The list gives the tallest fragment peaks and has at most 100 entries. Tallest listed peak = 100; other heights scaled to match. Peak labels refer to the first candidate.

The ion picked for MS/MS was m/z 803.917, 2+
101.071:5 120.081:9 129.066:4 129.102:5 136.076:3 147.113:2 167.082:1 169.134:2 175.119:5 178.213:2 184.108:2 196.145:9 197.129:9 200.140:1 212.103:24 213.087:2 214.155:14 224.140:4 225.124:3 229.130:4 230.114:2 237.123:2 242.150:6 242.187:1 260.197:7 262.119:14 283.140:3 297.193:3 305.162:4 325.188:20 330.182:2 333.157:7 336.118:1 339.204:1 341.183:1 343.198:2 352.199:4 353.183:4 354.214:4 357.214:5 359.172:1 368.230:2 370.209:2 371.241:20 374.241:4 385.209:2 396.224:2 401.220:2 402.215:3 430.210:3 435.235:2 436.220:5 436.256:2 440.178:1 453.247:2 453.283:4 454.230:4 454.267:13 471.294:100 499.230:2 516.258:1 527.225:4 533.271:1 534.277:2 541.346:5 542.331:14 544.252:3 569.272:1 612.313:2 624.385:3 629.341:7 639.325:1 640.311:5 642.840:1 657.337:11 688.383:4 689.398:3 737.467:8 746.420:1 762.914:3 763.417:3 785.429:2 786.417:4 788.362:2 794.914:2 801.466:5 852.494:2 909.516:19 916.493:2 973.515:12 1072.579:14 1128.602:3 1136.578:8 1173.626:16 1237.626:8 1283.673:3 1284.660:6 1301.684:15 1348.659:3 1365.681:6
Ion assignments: 175.119: y1 +R, 371.241: y3 +PV, 541.346: y5 +GI, 688.383: y6 +M(ox), 801.466: y7 +I, 916.493: y8 +D, 973.515: y9 +G, 1136.578: y10 +Y, 1237.626: y11 +T, 1365.681: y12 +Q, 242.150: b2 +QI, 370.209: b3 +Q, 354.214: y3-NH3, 624.385: y6-CH4SO, 737.467: y7-CH4SO, 852.494: y8-CH4SO, 909.516: y9-CH4SO, 1072.579: y10-CH4SO, 1173.626: y11-CH4SO, 1301.684: y12-CH4SO, 1348.659: y12-NH3, 224.140: b2-H2O, 225.124: b2-NH3, 352.199: b3-H2O, 353.183: b3-NH3, 453.247: b4-H2O, 454.230: b4-NH3, 788.362: b7-H2O, 101.071: a1, 214.155: a2, 794.914: precursor-H2O++, 325.188: int. IQT-H2O, 336.118: int. YGD, 343.198: int. IQT, 136.076: Y immonium, 689.398: y6 iso1
Candidates:
#1 QIQTYGDIM(ox)GIPVR - 0.99
Modified residues: oxidation on M9; Molecular formula: C70H115N19O22S; Calculated monoisotopic mass: 1605.8185 Da; Share of listed intensity explained: 40%; Backbone bonds with an ion: 10 of 13; Observed mass: 1605.819 Da; Order not shown by the fragments: Q1-I2, G10-I11, P12-V13

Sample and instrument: The biological source of the sample is Borreliella burgdorferi. Experimental condition: run type: fraction series; strain: B31-5A4; extract: total proteome, high pH reversed-phase fractionation; fraction: fraction 6.